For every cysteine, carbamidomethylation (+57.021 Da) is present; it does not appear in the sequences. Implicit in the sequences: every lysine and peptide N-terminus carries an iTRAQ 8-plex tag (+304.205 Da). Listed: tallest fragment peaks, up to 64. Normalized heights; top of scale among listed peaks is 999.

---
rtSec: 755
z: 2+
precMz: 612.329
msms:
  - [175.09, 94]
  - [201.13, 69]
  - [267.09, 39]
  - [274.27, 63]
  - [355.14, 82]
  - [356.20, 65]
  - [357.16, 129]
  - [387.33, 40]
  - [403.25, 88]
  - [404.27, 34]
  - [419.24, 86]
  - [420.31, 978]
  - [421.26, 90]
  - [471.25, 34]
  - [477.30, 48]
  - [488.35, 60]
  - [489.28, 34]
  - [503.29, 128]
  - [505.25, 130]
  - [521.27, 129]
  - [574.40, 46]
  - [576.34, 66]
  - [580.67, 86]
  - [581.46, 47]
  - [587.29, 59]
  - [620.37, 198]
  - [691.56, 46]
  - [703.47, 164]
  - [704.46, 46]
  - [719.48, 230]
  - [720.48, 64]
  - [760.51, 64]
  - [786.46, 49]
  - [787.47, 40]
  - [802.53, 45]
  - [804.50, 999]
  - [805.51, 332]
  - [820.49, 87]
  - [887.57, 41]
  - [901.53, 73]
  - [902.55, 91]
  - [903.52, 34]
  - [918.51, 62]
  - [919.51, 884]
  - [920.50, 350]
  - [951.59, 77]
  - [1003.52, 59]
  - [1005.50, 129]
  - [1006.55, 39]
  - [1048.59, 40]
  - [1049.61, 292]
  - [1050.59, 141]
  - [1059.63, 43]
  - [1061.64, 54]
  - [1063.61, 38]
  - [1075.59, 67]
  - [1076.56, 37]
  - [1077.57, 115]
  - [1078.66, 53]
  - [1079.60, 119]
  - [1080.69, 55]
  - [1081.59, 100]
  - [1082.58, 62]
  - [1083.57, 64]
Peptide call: DTVVTNDR
Confidence in the match: 0.99
Mods: only the fixed ones
Formula: C43[13C]7H86N15[15N]O19
Explained intensity: 52%
Cleavages seen: 6 of 7
From protein: Plasma alpha-L-fucosidase (Fuca2, Q6AYS4)
Order taken from the database: N6-D7
Fragment annotation: y1 = 175.09, y3 = 404.27, y4 = 505.25, y6 = 703.47, y7 = 804.50, b1 = 420.31, b2 = 521.27, b3 = 620.37, b4 = 719.48, b5 = 820.49, b7 = 1049.61, y5-NH3 = 587.29, y7-H2O = 786.46, b2-H2O = 503.29, b5-H2O = 802.53, b1 13C = 421.26, y6 13C = 704.46, b4 13C = 720.48, y7 13C = 805.51, b7 13C = 1050.59

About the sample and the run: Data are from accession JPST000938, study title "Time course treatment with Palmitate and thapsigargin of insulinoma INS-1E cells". Sample source (organism): Rattus rattus. Sample details: material: INS-1E insulinoma cells; strain: INS-1E. Cleavage enzyme: trypsin. The instrument was LTQ Orbitrap Velos, and the fragmentation method was CID. Fragments were measured at unit resolution, so match them within 0.5 m/z.